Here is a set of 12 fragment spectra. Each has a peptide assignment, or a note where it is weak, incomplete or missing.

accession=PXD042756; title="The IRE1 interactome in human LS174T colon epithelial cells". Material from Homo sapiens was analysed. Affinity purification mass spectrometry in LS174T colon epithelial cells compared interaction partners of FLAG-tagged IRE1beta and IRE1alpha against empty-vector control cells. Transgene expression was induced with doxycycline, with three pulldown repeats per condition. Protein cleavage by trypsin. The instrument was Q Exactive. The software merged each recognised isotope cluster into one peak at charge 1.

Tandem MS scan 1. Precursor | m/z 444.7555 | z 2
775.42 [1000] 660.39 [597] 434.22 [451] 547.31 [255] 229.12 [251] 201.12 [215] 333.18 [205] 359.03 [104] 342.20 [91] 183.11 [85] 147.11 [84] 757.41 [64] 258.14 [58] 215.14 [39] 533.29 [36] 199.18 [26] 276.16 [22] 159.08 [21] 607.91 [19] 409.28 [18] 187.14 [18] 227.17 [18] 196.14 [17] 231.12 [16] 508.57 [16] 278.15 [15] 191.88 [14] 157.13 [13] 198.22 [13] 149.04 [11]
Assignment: IDLLTGEK (very strong)
Fragment matches:
y1: 147.11
y2: 276.16
y3: 333.18
y4: 434.22
y5: 547.31
y6: 660.39
y7: 775.42
b2: 229.12
b3: 342.20
y2-H2O: 258.14
y7-H2O: 757.41
a2: 201.12
int(TG): 159.08
int(LT-CO): 187.14
int(LL-CO): 199.18
int(LT): 215.14
int(LL): 227.17

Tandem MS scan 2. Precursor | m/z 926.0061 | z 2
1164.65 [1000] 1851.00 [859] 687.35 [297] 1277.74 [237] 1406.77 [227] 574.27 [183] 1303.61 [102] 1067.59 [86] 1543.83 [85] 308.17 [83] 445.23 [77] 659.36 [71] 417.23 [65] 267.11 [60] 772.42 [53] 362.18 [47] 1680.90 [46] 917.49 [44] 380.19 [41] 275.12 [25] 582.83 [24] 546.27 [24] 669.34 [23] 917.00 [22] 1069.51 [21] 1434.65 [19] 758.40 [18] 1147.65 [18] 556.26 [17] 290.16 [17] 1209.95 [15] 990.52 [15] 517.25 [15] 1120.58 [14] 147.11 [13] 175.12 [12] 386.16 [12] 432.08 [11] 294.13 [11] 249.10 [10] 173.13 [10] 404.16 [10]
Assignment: IGHHELPPVLHTTMLR (very strong)
Fragment matches:
y1: 175.12
y6: 758.40
y9: 1067.59
y10: 1164.65
y10^2+: 582.83
y11: 1277.74
y12: 1406.77
y13: 1543.83
y13^2+: 772.42
y14: 1680.90
b3: 308.17
b4: 445.23
b5: 574.27
b6: 687.35
b3-H2O: 290.16
b5-H2O: 556.26
b6-H2O: 669.34
a4: 417.23
a5: 546.27
a6: 659.36
parent-H2O^2+: 917.00
parent-NH3^2+: 917.49
parent: 1851.00
int(HE-H2O): 249.10
int(HE): 267.11
int(HH): 275.12
int(HEL-H2O): 362.18
int(HEL): 380.19
int(HHEL): 517.25

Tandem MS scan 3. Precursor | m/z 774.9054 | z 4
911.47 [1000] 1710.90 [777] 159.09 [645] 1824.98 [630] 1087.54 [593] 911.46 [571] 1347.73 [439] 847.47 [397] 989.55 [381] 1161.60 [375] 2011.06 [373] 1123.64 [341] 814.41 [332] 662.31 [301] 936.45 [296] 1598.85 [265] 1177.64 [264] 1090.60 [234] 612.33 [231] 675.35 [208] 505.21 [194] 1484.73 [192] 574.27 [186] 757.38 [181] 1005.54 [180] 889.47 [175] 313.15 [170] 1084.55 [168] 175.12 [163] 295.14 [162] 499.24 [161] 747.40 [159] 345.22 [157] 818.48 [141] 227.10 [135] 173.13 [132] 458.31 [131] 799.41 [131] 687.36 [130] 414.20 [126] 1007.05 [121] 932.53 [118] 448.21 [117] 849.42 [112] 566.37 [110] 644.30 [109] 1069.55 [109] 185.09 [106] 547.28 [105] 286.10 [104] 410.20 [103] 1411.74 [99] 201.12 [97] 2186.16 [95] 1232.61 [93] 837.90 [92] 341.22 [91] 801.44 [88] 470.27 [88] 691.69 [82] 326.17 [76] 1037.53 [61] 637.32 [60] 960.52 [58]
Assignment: YPSGSVALPSQWLLIGHHELPPVLHTTM(ox) (strong)
Fragment matches:
y4: 505.21
y7: 814.41
y8: 911.47
y13: 1484.73
y14^2+: 799.41
y15: 1710.90
y17^2+: 1005.54
y18^2+: 1069.55
y20^2+: 1161.60
b7: 662.31
b11: 1087.54
b19^3+: 691.69
b20: 2186.16
y8-CH4SO: 847.47
b7-H2O: 644.30
b8-H2O: 757.38
b20-H2O^2+: 1084.55
int(PSQ-H2O): 295.14
int(PSQ): 313.15
imm. W: 159.09

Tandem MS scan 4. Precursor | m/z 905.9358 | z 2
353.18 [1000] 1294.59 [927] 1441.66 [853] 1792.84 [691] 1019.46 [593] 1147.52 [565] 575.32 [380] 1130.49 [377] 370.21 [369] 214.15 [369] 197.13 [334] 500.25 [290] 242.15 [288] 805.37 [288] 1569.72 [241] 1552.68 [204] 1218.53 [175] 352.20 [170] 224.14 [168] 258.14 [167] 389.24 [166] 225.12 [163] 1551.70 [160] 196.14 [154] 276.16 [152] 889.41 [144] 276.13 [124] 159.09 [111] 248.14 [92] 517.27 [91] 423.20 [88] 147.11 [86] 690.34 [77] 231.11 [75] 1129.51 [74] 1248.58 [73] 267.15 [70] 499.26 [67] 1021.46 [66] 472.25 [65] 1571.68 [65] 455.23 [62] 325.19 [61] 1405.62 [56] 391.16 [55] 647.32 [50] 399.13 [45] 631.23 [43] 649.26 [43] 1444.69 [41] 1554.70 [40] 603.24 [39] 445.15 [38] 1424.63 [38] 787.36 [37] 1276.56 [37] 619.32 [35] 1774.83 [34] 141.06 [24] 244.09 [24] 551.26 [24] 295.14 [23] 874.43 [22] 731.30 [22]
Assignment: QLQFFQDVS(fo)DWLEK (strong)
Fragment matches:
y1: 147.11
y3: 389.24
y4: 575.32
y5: 690.34
y6: 805.37
y8: 1019.46
y9: 1147.52
y10: 1294.59
y11: 1441.66
y12: 1569.72
b2: 242.15
b3: 370.21
b4: 517.27
y2-H2O: 258.14
y6-H2O: 787.36
y9-H2O: 1129.51
y9-NH3: 1130.49
y11-NH3: 1424.63
y12-H2O: 1551.70
y12-NH3: 1552.68
b2-H2O: 224.14
b2-NH3: 225.12
b3-H2O: 352.20
b3-NH3: 353.18
b4-H2O: 499.26
b4-NH3: 500.25
b5-NH3: 647.32
b7-H2O: 889.41
b10-H2O: 1218.53
a2: 214.15
int(QD): 244.09
int(FF-CO): 267.15
int(FF): 295.14
int(FQD): 391.16
int(QFF): 423.20
int(DVS(fo)D): 445.15
int(QFFQ): 551.26
imm. W: 159.09

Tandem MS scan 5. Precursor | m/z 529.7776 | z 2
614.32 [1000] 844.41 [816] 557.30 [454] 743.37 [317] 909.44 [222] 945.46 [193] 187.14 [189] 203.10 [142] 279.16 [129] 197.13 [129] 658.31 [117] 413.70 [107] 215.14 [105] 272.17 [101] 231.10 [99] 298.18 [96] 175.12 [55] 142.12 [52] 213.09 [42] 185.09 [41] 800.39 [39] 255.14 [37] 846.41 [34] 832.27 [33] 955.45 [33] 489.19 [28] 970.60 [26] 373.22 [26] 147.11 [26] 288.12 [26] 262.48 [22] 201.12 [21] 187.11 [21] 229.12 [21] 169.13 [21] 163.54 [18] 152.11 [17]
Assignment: LTTEGPSTPR (very strong)
Fragment matches:
y1: 175.12
y2: 272.17
y3: 373.22
y5: 557.30
y5^2+: 279.16
y6: 614.32
y7: 743.37
y8: 844.41
y9: 945.46
b2: 215.14
y2-NH3: 255.14
y8-H2O^2+: 413.70
b2-H2O: 197.13
b3-H2O: 298.18
a2: 187.14
int(PS): 185.09
int(TT): 203.10
int(TE-H2O): 213.09
int(TE): 231.10
int(TEG): 288.12

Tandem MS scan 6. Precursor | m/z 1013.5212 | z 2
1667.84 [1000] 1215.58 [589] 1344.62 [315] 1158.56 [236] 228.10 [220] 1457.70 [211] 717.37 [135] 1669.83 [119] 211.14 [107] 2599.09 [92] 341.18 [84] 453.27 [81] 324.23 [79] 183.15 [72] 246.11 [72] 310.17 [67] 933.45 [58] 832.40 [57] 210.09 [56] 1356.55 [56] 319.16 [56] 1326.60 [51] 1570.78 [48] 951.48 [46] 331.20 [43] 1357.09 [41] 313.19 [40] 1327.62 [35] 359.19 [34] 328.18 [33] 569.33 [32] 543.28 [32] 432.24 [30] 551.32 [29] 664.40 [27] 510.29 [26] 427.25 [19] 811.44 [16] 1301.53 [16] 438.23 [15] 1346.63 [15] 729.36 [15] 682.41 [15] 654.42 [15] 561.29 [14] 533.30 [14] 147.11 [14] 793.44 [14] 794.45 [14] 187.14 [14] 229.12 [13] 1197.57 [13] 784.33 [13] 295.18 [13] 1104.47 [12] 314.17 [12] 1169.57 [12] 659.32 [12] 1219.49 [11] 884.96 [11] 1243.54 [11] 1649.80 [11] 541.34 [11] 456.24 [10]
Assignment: GSTLPLLEGPQTDGVT(fo)IGDK (strong)
Fragment matches:
y1: 147.11
y3: 319.16
y4: 432.24
y5: 561.29
y7: 717.37
y8: 832.40
y9: 933.45
y11: 1158.56
y12: 1215.58
y13: 1344.62
y14: 1457.70
y14^2+: 729.36
y15: 1570.78
y16: 1667.84
b3: 246.11
b4: 359.19
b5: 456.24
b6: 569.33
b7: 682.41
y5-H2O: 543.28
y12-H2O: 1197.57
b3-H2O: 228.10
b4-H2O: 341.18
b5-H2O: 438.23
b6-H2O: 551.32
b7-H2O: 664.40
b8-H2O: 793.44
a4: 331.20
a7: 654.42
int(LP-CO): 183.15
int(LP): 211.14
int(VT(fo)): 229.12
int(LPL): 324.23
int(PLLE): 453.27
int(PLLEG): 510.29

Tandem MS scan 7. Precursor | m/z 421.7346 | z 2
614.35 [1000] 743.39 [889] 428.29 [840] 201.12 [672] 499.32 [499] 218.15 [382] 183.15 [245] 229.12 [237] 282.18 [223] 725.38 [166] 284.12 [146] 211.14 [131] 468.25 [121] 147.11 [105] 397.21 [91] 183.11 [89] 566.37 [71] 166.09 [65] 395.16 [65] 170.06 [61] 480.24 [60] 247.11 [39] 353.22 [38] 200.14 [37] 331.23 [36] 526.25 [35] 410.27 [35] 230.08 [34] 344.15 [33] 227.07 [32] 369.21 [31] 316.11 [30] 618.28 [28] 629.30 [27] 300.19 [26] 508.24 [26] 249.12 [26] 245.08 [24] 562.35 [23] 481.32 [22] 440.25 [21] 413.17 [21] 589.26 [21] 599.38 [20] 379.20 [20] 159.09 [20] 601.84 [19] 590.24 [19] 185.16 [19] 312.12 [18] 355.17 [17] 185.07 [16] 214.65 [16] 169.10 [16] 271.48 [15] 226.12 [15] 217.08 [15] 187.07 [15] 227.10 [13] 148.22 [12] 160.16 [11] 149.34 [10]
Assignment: VEDAPIAK (very strong)
Fragment matches:
y1: 147.11
y2: 218.15
y3: 331.23
y4: 428.29
y4^2+: 214.65
y5: 499.32
y6: 614.35
y7: 743.39
b2: 229.12
b3: 344.15
y2-H2O: 200.14
y4-H2O: 410.27
y7-H2O: 725.38
a2: 201.12
int(AP): 169.10
int(PI-CO): 183.15
int(DA): 187.07
int(PI): 211.14
int(ED-CO): 217.08
int(ED-H2O): 227.07
int(ED): 245.08
int(API): 282.18
int(DAP): 284.12
int(EDA): 316.11
int(APIA): 353.22
int(DAPI): 397.21
int(EDAP): 413.17

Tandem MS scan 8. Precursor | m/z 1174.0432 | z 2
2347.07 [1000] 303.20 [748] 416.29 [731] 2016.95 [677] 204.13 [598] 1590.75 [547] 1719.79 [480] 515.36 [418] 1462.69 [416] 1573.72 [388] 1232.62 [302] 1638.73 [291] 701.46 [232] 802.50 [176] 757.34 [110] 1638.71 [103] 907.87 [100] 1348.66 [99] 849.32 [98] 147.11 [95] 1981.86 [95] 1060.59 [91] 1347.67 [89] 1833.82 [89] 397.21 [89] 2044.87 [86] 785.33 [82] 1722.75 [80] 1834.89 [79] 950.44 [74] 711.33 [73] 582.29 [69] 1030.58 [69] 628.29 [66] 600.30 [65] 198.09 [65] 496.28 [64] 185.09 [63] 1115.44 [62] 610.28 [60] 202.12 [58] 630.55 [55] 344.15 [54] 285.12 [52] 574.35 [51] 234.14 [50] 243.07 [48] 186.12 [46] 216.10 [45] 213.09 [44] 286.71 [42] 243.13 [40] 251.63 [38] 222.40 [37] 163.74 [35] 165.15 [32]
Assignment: AGSS(fo)PSLEQDDGDEETSVVIVGK (moderate) / AGSSPS(fo)LEQDDGDEETSVVIVGK (very weak)
Fragment matches under the best match:
y1: 147.11
y2: 204.13
y3: 303.20
y4: 416.29
y5: 515.36
y7: 701.46
y8: 802.50
y10: 1060.59
y12: 1232.62
y13: 1347.67
y14: 1462.69
y15: 1590.75
y16: 1719.79
y19: 2016.95
b3: 216.10
b7: 628.29
b8: 757.34
b11: 1115.44
b20: 2044.87
y2-H2O: 186.12
y15-NH3: 1573.72
b3-H2O: 198.09
b7-H2O: 610.28
a7: 600.30
parent: 2347.07
int(PS): 185.09
int(S(fo)P): 213.09
int(LE): 243.13
y13 13C: 1348.66

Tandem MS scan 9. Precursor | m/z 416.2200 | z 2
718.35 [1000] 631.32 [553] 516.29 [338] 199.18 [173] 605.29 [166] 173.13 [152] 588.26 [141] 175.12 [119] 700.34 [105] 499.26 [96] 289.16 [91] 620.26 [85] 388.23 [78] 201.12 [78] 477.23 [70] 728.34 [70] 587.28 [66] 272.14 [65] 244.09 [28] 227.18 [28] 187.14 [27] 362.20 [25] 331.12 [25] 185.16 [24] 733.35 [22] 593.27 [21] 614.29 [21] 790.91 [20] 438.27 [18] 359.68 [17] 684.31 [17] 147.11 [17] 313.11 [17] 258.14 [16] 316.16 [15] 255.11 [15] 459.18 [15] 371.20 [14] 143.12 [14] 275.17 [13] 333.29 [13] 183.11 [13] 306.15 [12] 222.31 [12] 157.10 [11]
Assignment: LSDQVNR (very strong)
Fragment matches:
y1: 175.12
y2: 289.16
y3: 388.23
y4: 516.29
y5: 631.32
y5^2+: 316.16
y6: 718.35
b2: 201.12
y2-NH3: 272.14
y3-NH3: 371.20
y4-NH3: 499.26
y5-NH3: 614.29
y6-H2O: 700.34
b2-H2O: 183.11
a2: 173.13
int(DQ): 244.09
int(SDQ-H2O): 313.11
int(SDQ): 331.12

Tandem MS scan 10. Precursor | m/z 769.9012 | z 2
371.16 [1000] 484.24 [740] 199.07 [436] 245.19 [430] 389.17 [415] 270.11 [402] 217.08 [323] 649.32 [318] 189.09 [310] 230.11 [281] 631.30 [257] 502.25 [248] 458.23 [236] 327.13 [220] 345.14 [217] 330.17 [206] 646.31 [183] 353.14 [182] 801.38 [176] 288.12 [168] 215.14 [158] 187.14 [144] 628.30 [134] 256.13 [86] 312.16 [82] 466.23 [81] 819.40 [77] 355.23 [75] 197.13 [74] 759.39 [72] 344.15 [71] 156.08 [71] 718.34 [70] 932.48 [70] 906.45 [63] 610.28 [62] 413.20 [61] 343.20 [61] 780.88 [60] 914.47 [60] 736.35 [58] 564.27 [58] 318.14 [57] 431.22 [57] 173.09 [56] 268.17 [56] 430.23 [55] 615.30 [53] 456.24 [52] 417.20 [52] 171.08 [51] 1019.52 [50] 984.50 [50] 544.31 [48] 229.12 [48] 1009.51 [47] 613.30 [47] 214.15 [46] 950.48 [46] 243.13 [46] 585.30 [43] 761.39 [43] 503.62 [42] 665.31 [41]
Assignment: DTATLFSTLDTQLL (very strong)
Fragment matches:
y2: 245.19
b2: 217.08
b3: 288.12
b4: 389.17
b5: 502.25
b6: 649.32
b7: 736.35
b9: 950.48
y3-H2O: 355.23
b2-H2O: 199.07
b3-H2O: 270.11
b4-H2O: 371.16
b5-H2O: 484.24
b6-H2O: 631.30
b7-H2O: 718.34
b9-H2O: 932.48
a2: 189.09
parent-NH3^2+: 761.39
int(TA): 173.09
int(TL-CO): 187.14
int(TL-H2O): 197.13
int(TL): 215.14
int(LD): 229.12
int(TQ): 230.11
int(TLD-H2O): 312.16
int(DTQ-H2O): 327.13
int(TLD): 330.17
int(TQL): 343.20
int(DTQ): 345.14
int(STLD): 417.20
int(LDTQ): 458.23

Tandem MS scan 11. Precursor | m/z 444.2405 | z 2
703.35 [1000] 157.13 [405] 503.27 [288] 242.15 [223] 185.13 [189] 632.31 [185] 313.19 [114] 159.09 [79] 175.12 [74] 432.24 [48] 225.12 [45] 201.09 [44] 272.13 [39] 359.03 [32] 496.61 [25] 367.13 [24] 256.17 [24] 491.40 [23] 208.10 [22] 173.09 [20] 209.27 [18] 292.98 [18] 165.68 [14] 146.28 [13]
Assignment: AIAEAWAR (very strong)
Fragment matches:
y1: 175.12
y3: 432.24
y4: 503.27
y5: 632.31
y6: 703.35
b2: 185.13
b3: 256.17
a2: 157.13
int(AE-CO): 173.09
int(AE): 201.09
int(AEA): 272.13
imm. W: 159.09

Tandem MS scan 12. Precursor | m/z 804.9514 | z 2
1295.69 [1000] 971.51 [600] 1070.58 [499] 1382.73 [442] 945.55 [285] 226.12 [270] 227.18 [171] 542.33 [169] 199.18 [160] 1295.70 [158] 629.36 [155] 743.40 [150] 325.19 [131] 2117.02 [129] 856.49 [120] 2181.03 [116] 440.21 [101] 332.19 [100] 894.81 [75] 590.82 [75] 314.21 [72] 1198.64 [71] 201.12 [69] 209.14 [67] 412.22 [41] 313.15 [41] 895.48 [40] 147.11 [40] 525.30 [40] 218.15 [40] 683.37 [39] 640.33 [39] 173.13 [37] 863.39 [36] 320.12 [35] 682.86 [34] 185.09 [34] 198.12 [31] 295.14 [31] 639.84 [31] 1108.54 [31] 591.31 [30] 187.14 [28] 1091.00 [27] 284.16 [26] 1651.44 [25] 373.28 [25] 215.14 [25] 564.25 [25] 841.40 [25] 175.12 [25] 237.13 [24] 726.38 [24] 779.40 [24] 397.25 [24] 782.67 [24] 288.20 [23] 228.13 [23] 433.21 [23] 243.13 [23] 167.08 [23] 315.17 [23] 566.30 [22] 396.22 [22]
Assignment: LLSPQVDINSPINAK (very strong)
Fragment matches:
y1: 147.11
y2: 218.15
y3: 332.19
y5: 542.33
y6: 629.36
y7: 743.40
y8: 856.49
y9: 971.51
y10: 1070.58
y11: 1198.64
y12: 1295.69
y13: 1382.73
b2: 227.18
b3: 314.21
y2-NH3: 201.12
y3-NH3: 315.17
y5-NH3: 525.30
y7-NH3: 726.38
y11-H2O^2+: 590.82
y11-NH3^2+: 591.31
y12-NH3^2+: 639.84
y13-H2O^2+: 682.86
a2: 199.18
int(SP-H2O): 167.08
int(SP): 185.09
int(PQ-CO): 198.12
int(PQ): 226.12
int(QV): 228.13
int(SPQ-H2O): 295.14
int(SPQ): 313.15
int(PQV): 325.19
int(PINA): 396.22
int(SPQV): 412.22
int(PQVD): 440.21
y13-H2O^2+ 13C: 683.37